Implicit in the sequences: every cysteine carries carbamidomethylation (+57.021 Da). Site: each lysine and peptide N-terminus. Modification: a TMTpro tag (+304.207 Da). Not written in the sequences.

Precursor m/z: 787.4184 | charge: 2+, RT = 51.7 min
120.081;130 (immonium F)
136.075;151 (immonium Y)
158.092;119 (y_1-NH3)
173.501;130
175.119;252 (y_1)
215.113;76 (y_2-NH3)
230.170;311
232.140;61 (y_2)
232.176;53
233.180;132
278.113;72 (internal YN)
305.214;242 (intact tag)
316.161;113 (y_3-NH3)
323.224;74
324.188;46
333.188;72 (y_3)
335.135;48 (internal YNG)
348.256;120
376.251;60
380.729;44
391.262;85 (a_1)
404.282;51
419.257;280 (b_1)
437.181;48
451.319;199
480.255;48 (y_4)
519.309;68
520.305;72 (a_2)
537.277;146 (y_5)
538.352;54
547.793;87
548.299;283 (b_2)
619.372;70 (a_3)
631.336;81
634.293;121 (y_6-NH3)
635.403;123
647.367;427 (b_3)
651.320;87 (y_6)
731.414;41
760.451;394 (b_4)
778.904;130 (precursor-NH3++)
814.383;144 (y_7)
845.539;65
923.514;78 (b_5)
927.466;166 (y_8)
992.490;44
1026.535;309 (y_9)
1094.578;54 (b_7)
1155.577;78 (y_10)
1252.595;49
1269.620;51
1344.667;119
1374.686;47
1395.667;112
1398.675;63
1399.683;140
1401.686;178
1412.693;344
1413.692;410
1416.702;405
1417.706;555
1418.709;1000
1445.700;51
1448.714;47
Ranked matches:
  NEVLYNGFTGR - high, 99%
Monoisotopic mass: 1572.8221 Da
Precursor error: +0.1 ppm
Share of listed intensity explained: 44%
Bond coverage: 10 of 10
Measured neutral mass: 1572.822 Da
Stretches of unproven order: none

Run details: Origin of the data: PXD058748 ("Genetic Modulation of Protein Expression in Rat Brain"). The sample was taken from Rattus norvegicus. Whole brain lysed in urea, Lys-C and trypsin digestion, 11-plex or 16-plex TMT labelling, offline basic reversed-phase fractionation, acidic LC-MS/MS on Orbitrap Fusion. Protease used: trypsin. For these measurements the instrument was Orbitrap Fusion and fragmentation was done by HCD.